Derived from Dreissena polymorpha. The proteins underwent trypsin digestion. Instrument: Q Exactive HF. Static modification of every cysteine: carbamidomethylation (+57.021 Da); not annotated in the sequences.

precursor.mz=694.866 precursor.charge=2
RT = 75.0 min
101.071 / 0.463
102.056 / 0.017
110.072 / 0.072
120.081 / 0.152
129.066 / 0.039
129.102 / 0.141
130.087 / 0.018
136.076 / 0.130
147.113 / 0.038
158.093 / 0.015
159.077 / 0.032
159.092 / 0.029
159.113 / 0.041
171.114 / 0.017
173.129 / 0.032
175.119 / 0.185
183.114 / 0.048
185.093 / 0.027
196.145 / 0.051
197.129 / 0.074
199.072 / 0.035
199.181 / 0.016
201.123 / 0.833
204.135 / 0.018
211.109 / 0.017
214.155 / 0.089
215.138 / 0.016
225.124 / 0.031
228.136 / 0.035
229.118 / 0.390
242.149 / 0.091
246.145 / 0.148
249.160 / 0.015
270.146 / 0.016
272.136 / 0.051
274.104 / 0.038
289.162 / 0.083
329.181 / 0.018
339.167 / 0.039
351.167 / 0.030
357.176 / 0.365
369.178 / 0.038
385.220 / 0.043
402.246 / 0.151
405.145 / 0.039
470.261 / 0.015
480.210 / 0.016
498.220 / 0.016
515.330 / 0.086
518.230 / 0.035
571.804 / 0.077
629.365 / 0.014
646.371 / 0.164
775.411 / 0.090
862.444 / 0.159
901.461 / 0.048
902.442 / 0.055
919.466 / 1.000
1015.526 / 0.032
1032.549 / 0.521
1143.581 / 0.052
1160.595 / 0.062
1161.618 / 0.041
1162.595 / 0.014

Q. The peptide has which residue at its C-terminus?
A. Arginine, written R.

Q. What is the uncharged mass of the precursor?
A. 1387.717 Da, obtained as 2 × (m/z − 1.00728).

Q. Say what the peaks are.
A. 101.071 (Q immonium) | 102.056 (E immonium) | 158.093 (y1-NH3) | 171.114 (internal IG) | 175.119 (y1) | 201.123 (a2) | 211.109 (b2-H2O) | 214.155 (internal LQ-CO) | 228.136 (internal LN) | 229.118 (b2) | 242.149 (internal LQ) | 272.136 (y2-NH3) | 274.104 (internal GSE) | 289.162 (y2) | 329.181 (a3) | 339.167 (b3-H2O) | 357.176 (b3) | 385.220 (y3-NH3) | 402.246 (y3) | 405.145 (internal GSEM) | 470.261 (b4) | 515.330 (y4) | 571.804 (y10-H2O++) | 646.371 (y5) | 775.411 (y6) | 862.444 (y7) | 901.461 (y8-H2O) | 902.442 (y8-NH3) | 919.466 (y8) | 1015.526 (y9-NH3) | 1032.549 (y9) | 1143.581 (y10-NH3)

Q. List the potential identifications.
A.
* DLQIGSEMILNR, probability 99%

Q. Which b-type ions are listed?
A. b2, b3 and b4.

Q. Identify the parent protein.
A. VWFD domain-containing protein (DPMN_085264, A0A9D3YFR2), residues 2608 to 2619.

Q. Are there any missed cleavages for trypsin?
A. No site was missed.